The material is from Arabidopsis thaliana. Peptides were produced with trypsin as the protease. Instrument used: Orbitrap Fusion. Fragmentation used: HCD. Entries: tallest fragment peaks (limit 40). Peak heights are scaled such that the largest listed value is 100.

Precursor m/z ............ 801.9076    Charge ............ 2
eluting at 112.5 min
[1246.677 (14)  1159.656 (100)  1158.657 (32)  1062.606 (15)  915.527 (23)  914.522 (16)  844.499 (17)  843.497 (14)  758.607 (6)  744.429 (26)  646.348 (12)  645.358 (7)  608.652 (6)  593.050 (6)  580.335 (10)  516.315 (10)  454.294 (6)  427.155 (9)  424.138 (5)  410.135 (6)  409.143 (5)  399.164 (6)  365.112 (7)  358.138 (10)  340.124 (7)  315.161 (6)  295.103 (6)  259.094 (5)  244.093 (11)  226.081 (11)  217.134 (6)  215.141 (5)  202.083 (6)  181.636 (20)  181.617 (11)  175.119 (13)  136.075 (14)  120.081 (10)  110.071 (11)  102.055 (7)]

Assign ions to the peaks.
{"102.055": "a1", "120.081": "F immonium", "175.119": "y1", "226.081": "b2-H2O", "244.093": "b2", "340.124": "b3-H2O", "358.138": "b3", "427.155": "b4-H2O", "516.315": "y4", "645.358": "y5", "744.429": "y6", "843.497": "y7", "914.522": "y8", "1158.657": "y10"}

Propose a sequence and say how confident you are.
ENNSPFAVVEELVR - 99%

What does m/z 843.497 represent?
Assignment for m/z 843.497: y7, i.e. the last 7 residues (VVEELVR), charge 1+.

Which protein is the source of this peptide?
Dolichyl-diphosphooligosaccharide--protein glycosyltransferase subunit 1B (OST1B, Q9ZUA0), residues 217 to 230; it is shared, with other genes numbering 2.